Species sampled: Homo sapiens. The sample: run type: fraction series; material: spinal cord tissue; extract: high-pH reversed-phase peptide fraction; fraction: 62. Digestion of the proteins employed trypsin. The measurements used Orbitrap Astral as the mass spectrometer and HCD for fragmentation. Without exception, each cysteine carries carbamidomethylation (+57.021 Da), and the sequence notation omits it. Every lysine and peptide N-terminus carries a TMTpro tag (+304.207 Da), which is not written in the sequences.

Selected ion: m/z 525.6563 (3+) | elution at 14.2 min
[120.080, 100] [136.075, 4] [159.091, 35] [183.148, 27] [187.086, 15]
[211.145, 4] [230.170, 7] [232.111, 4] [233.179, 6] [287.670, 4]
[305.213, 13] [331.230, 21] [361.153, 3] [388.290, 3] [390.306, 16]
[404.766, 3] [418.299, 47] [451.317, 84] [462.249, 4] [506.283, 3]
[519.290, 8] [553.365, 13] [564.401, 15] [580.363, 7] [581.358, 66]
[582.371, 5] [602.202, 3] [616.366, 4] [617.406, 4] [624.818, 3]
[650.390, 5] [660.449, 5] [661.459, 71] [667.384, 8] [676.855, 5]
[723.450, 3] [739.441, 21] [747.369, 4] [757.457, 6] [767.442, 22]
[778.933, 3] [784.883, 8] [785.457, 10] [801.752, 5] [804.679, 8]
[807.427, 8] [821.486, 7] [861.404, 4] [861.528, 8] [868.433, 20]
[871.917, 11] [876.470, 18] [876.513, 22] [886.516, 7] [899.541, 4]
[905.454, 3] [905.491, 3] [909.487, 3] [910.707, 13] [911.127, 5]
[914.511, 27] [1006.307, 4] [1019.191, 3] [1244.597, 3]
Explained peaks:
F immonium 120.08
Y immonium 136.08
W immonium 159.09
internal PL-CO 183.15
internal PL 211.15
tag ion 305.21
y3(2+) 331.23
a1 390.31
y4(2+) 404.77
b1 418.30
y1 451.32
a2 553.37
y2 564.40
b2 581.36
y3 661.46
a3 739.44
b3 767.44
a4 886.52
b4 914.51
Peptide: LYWFPLK
Confidence in the match: 98%
Modifications: only the fixed ones
Elemental formula: C68[13C]14H121N11[15N]4O15
Precursor error: -3.0 ppm
Bond coverage: 6 of 6
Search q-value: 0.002
Species: Homo sapiens